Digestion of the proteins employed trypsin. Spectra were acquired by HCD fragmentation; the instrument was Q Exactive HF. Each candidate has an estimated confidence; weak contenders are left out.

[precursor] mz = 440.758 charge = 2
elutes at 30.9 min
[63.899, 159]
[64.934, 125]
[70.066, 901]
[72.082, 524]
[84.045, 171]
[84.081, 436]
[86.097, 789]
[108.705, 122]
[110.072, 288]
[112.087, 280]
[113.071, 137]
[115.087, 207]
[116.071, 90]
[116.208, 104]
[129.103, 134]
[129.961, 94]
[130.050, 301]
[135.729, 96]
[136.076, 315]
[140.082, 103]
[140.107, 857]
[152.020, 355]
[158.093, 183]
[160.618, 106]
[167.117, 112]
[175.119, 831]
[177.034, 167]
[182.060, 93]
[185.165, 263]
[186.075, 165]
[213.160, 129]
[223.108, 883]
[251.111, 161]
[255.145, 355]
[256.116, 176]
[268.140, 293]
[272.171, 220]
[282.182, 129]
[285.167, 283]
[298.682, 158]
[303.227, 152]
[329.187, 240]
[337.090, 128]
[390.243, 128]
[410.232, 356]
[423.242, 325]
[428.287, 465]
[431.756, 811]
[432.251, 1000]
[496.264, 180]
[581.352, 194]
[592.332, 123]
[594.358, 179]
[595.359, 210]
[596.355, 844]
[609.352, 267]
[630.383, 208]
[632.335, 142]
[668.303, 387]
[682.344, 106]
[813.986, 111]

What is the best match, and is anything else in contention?
QRPNLPR
How sure: probable
Alternative assignments: n/a

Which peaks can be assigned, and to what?
70.066 is immonium P, 84.045 is immonium Q-NH3, 86.097 is immonium L/I, 112.087 is immonium R-NH3, 158.093 is y1-NH3, 175.119 is y1, 255.145 is y2-NH3, 268.140 is b2-NH3, 272.171 is y2, 285.167 is b2, 298.682 is y5^2, 431.756 is parent-H2O^2, 432.251 is parent-NH3^2, 496.264 is b4, 581.352 is a5, 592.332 is b5-NH3, 596.355 is y5, 609.352 is b5

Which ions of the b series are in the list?
b2, b4 and b5.